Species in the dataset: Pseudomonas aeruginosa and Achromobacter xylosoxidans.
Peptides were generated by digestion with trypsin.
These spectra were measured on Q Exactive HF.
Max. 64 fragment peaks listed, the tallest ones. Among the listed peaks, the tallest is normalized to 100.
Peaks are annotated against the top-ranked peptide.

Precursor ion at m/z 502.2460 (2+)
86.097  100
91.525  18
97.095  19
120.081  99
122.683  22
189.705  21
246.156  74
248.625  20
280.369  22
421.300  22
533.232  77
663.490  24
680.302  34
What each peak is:
y2 +AR	246.16
y5 +GDD	533.23
y6 +F	680.30
imm. L/I	86.10
imm. F	120.08
Potential peptides:
#1 (pyro)-QVLFGDDAR - good
Elemental formula: C44H66N12O15; Theoretical neutral mass: 1002.4771 Da; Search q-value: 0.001; Protein: Chaperonin GroEL (groL, A0A2T5CXS4); Protein positions: 5-13; Neutral mass: 1002.477 Da; Order not fixed by the main ion series: Q1-L3, G5-D7, A8-R9